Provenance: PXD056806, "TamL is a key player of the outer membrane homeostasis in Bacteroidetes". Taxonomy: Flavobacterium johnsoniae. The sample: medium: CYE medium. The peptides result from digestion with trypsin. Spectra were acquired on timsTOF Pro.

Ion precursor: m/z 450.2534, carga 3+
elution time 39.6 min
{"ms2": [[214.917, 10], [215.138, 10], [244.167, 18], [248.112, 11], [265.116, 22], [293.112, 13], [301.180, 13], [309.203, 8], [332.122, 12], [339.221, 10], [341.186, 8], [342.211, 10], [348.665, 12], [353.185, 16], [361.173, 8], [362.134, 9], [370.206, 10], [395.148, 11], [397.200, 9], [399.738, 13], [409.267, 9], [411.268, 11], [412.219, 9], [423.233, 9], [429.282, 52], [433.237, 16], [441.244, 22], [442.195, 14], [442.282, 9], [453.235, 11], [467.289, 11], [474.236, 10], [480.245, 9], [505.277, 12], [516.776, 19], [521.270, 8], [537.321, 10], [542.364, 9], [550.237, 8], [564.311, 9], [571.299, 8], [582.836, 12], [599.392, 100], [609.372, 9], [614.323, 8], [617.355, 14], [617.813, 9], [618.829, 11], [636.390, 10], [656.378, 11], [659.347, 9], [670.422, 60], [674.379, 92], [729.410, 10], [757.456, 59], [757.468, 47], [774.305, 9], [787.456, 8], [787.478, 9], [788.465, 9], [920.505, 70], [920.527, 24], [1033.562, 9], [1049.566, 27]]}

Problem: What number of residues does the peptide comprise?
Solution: Number of residues: 13.

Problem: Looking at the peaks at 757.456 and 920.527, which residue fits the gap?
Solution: The match is tyrosine (Y): gap 163.071, residue mass 163.063.

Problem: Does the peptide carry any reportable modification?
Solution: None to report.

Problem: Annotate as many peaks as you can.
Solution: 244.167 -> y2 +PK; 429.282 -> y4 +GK; 542.364 -> y5 +L; 599.392 -> y6 +G; 670.422 -> y7 +A; 757.456 -> y8 +S; 920.527 -> y9 +Y; 1049.566 -> y10 +E; 516.776 -> y10-NH3^2

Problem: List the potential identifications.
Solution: SVLEYSAGLGKPK
Posterior probability: 99%